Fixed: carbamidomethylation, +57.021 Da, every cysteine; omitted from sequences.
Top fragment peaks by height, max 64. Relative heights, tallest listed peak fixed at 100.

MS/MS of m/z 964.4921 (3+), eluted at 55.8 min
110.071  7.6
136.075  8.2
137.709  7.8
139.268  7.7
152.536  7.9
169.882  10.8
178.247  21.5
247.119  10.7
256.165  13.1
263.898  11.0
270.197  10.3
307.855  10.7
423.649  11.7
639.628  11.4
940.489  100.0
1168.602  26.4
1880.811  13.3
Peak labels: {"y8+": 940.489, "y10+": 1168.602, "b3+": 256.165, "imm H": 110.071}
Candidates:
  AALM(+15.99)SASGIHAAIDDGLLDIPFSVTSFR	60%

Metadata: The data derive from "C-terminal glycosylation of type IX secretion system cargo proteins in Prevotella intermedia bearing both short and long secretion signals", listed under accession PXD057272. The sample is from Prevotella intermedia ATCC 25611 = DSM 20706. Experimental condition: strain: ATCC 25611; medium: brain-heart infusion and tryptic soy broth with hemin, vitamin K and cysteine; time: 24 h growth. Enzymatic digestion was performed using trypsin. Instrument for these spectra: Orbitrap Fusion Lumos.